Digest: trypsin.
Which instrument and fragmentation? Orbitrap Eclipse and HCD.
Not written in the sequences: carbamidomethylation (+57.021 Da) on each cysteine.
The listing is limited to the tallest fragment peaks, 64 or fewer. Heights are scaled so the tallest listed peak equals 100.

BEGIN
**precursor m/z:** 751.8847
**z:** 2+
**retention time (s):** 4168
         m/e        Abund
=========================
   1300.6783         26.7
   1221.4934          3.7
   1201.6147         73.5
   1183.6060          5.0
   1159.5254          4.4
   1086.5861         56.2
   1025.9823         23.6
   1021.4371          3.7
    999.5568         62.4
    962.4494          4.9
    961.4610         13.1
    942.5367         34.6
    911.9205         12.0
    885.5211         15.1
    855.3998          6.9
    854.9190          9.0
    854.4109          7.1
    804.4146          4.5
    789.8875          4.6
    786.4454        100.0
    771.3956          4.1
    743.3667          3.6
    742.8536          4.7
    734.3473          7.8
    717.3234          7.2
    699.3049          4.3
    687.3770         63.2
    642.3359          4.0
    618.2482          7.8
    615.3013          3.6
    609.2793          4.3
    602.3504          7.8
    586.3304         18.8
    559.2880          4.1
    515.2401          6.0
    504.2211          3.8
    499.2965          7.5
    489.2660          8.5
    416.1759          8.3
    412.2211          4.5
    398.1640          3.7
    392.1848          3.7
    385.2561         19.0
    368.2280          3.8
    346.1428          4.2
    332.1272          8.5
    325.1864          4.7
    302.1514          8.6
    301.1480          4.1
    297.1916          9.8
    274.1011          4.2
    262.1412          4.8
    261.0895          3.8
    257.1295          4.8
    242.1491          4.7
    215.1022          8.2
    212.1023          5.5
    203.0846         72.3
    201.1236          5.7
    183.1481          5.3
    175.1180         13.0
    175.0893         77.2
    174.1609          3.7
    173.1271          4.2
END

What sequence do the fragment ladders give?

The precursor ion (m/z 751.8847, charge 2+) has a neutral mass of 1501.755 Da.

y ladder from the C-terminus, baseline water + proton = 19.018:
y1 175.1180: +156.1002 = R
y3 385.2561: +210.1381 = possibly L/I + P (order not shown)
y4 499.2965: +114.0404 = N
y5 586.3304: +87.0339 = S
y6 687.3770: +101.0466 = T
y7 786.4454: +99.0684 = V
y8 885.5211: +99.0757 = V
y9 942.5367: +57.0156 = G
y10 999.5568: +57.0201 = G
y11 1086.5861: +87.0293 = S
y12 1201.6147: +115.0286 = D
y13 1300.6783: +99.0636 = V
The gap from the last y ion to the whole peptide (MH+) is 202.08, which corresponds to possibly A + M, or T + T (order not shown)

b fragments, read from the N-terminus, starting with one proton (1.007):
b2 203.0846: +202.0773 = possibly A + M, or D + S, or T + T (order not shown)
b3 302.1514: +99.0668 = V
b ion 618.2482: +316.0968 = an unread stretch
b ion 717.3234: +99.0752 = V

Sequence with mass gaps: [202.0773]VDSGGVVTSN[210.1381]R.

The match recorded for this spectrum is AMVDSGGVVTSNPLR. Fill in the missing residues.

AM weighs 202.078, for the gap of 202.0773.
PL weighs 210.137, for the gap of 210.1381.
The whole peptide comes to 1501.756 Da, against 1501.755 measured.

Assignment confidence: confident
Identified fragments: int(VT-CO) = 173.13, a2 = 175.09, y1 = 175.12, int(VT) = 201.12, b2 = 203.08, int(NP) = 212.10, int(VD) = 215.10, int(SGGV) = 301.15, b3 = 302.15, int(NPL) = 325.19, int(MVD) = 346.14, y3-NH3 = 368.23, y3 = 385.26, int(SNPL) = 412.22, y4 = 499.30, y5 = 586.33, b7 = 618.25, y13-NH3++ = 642.34, y6 = 687.38, b8-H2O = 699.30, b8 = 717.32, p-NH3++ = 743.37, y7 = 786.45, y8 = 885.52, y9 = 942.54, y10 = 999.56, y11 = 1086.59, y12-H2O = 1183.61, y12 = 1201.61, y13 = 1300.68